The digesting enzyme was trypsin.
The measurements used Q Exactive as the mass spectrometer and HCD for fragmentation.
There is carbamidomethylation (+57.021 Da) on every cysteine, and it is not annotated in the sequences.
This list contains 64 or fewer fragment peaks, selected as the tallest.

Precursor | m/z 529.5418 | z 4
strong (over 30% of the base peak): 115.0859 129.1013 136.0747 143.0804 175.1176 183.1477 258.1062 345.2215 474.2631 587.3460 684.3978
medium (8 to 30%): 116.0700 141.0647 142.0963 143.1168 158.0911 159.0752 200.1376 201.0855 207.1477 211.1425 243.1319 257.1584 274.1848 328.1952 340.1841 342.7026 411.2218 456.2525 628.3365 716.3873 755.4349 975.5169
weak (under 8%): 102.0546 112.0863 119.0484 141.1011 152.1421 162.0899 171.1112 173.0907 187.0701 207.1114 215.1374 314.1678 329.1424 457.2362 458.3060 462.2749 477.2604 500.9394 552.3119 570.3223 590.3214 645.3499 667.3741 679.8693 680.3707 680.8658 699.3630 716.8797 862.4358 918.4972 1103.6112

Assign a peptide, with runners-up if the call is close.
AADAKIDRDKLYAPLEAVR
Match probability: 0.99
Other contenders: none in contention

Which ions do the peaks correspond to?
m/z 102.0546: imm E
m/z 112.0863: imm R-NH3
m/z 115.0859: a2
m/z 136.0747: imm Y
m/z 143.0804: b2
m/z 143.1168: int AV-CO
m/z 158.0911: y1-NH3
m/z 159.0752: int AD-CO
m/z 171.1112: int AV
m/z 173.0907: int EA-CO
m/z 175.1176: y1
m/z 183.1477: int PL-CO
m/z 187.0701: int AD
m/z 200.1376: int AK
m/z 201.0855: int EA
m/z 211.1425: int PL
m/z 215.1374: int LE-CO
m/z 243.1319: int LE
m/z 257.1584: y2-NH3
m/z 258.1062: b3
m/z 274.1848: y2
m/z 314.1678: int LEA
m/z 328.1952: y3-NH3
m/z 329.1424: b4
m/z 340.1841: int PLE
m/z 342.7026: y6 2+
m/z 345.2215: y3
m/z 411.2218: int APLE
m/z 456.2525: y4-H2O
m/z 457.2362: b5
m/z 474.2631: y4
m/z 552.3119: b6-H2O
m/z 570.3223: b6
m/z 587.3460: y5
m/z 590.3214: b11-H2O 2+
m/z 667.3741: y6-NH3
m/z 684.3978: y6
m/z 755.4349: y7
m/z 918.4972: y8

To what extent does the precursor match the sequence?
The deviation from the calculated m/z of 529.5444 is -4.9 ppm.

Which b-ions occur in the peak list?
b2, b3, b4, b5 and b6.

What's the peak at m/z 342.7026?
At m/z 342.7026: y6 2+, corresponding to the last 6 residues (PLEAVR), charge 2+.